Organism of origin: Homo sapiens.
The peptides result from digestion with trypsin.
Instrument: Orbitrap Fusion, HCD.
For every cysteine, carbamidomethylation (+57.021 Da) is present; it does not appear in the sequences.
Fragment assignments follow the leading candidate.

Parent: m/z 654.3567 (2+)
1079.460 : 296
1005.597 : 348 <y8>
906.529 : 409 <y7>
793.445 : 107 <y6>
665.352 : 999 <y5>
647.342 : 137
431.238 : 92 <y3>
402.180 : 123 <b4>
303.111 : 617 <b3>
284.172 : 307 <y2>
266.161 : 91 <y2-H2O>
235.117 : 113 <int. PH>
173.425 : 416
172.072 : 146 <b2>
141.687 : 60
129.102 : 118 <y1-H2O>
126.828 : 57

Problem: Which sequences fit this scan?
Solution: NGMVLKPHFHK
Probability correct: 0.99
Not ruled out: none found

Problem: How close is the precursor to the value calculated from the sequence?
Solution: Expected m/z 654.3557; deviation +1.5 ppm.

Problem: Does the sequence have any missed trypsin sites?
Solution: No missed sites.

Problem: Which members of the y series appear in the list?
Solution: y2, y3, y5, y6, y7 and y8.

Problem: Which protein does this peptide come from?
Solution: Large ribosomal subunit protein eL13 (RPL13, P26373), residues 6 to 16.